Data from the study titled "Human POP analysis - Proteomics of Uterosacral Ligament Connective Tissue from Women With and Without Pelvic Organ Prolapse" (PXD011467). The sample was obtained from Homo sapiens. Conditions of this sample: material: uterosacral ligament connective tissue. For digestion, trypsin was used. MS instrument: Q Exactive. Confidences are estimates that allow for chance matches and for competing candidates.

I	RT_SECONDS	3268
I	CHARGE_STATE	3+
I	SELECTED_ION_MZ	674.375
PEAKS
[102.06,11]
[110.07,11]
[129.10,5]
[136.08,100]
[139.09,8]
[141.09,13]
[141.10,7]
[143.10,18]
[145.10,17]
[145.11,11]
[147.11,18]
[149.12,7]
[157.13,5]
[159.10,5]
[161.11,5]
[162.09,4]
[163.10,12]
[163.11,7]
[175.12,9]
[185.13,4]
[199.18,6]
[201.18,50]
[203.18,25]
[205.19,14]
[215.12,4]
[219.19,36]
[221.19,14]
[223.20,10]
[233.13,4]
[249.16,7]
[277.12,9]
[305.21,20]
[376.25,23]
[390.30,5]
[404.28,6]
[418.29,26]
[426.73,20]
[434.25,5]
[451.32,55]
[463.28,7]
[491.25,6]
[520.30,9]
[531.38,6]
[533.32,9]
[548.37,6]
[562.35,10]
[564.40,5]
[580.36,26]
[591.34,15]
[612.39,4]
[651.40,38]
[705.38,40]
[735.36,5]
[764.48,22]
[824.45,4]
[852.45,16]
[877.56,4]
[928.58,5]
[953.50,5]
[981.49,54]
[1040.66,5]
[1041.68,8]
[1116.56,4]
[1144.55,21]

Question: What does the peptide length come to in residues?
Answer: 13 residues in total.

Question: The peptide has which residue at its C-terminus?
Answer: K (lysine).

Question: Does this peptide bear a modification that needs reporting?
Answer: Yes. Modification(s): an iTRAQ 8-plex tag on the N-terminus and an iTRAQ 8-plex tag on K13.

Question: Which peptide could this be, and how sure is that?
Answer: [iTRAQ8plex]-ASGANFEYIIAEK[iTRAQ8plex]
Probability correct: 0.99

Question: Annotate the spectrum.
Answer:
mz,ion
102.06,immonium E
136.08,immonium Y
157.13,internal IA-CO
185.13,internal IA
277.12,internal FE
305.21,whole tag
376.25,b(1)
451.32,y(1)
463.28,b(2)
520.30,b(3)
562.35,y(2)-H2O
580.36,y(2)
591.34,b(4)
651.40,y(3)
705.38,b(5)
764.48,y(4)
824.45,a(6)
852.45,b(6)
877.56,y(5)
953.50,a(7)
981.49,b(7)
1116.56,a(8)
1144.55,b(8)

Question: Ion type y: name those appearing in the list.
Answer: y1, y2, y3, y4 and y5.

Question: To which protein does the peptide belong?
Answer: Enoyl-CoA hydratase, mitochondrial (ECHS1, P30084), residues 28 to 40.

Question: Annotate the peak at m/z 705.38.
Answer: m/z 705.38 is labelled b(5), which refers to the first 5 residues (ASGAN), charge 1+.

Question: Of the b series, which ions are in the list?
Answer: b1, b2, b3, b4, b5, b6, b7 and b8.